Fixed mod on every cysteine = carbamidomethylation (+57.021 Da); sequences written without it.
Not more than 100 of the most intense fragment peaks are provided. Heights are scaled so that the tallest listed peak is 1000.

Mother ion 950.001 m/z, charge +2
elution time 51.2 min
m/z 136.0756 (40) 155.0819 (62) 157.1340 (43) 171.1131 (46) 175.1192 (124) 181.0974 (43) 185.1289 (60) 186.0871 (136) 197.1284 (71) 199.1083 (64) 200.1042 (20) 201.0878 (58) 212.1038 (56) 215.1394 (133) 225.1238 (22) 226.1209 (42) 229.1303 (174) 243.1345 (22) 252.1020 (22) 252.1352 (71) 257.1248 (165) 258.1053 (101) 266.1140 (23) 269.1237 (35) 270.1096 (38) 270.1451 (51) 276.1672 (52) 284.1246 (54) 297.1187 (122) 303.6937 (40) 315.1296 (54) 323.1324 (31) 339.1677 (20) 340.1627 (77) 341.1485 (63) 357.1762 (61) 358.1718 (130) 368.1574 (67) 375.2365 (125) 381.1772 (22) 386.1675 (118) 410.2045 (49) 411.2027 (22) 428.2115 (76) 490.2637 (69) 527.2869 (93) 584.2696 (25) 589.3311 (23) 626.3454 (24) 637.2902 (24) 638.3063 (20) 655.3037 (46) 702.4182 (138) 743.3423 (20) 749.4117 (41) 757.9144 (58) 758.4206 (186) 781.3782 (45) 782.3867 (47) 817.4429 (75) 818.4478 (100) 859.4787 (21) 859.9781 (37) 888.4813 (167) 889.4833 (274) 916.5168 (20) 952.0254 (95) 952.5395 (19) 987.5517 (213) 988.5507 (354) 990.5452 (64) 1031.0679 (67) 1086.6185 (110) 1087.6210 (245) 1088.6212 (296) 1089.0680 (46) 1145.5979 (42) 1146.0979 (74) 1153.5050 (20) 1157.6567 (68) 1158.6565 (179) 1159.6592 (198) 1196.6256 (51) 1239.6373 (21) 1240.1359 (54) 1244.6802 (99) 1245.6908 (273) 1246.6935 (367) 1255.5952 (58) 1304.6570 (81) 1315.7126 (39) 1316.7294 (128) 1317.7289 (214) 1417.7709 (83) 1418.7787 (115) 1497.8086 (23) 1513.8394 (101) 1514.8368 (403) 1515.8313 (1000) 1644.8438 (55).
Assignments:
m/z 175.1192: y1 +R
m/z 276.1672: y2 +T
m/z 375.2365: y3 +V
m/z 490.2637: y4 +D
m/z 589.3311: y5 +V
m/z 702.4182: y6 +L
m/z 817.4429: y7 +D
m/z 888.4813: y8 +A
m/z 987.5517: y9 +V
m/z 1086.6185: y10 +V
m/z 1157.6567: y11 +A
m/z 1244.6802: y12 +S
m/z 1315.7126: y13 +A
m/z 1513.8394: y15 +PT
m/z 186.0871: b3 +GAG
m/z 257.1248: b4 +A
m/z 386.1675: b5 +E
m/z 584.2696: b7 +PT
m/z 655.3037: b8 +A
m/z 368.1574: b5-H2O
m/z 637.2902: b8-H2O
m/z 229.1303: a4
m/z 358.1718: a5
m/z 200.1042: internal AGA
m/z 252.1352: internal PTA-H2O
m/z 270.1451: internal PTA
m/z 357.1762: internal PTAS
m/z 428.2115: internal PTASA
m/z 527.2869: internal PTASAV
Top hit: GAGAEPTASAVVADLVDVTR, 0.99
Modifications: none
Chemical formula: C80H135N23O30
Intensity explained: 27%
Cleavages seen: 16 of 19
Precursor neutral mass: 1897.987 Da

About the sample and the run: The sample analysed here came from Burkholderia sp. H5.7(2011). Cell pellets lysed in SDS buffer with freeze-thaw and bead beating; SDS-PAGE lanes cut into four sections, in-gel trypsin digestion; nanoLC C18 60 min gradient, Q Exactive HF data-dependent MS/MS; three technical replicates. The sample: strain: SRS-46; genome: SAMN08567954; material: cells; treatment: untreated (no uranium); dose: 0 µM uranium; time: 1 day; medium: 4 M medium with 0.04% yeast extract. Cleaved with trypsin.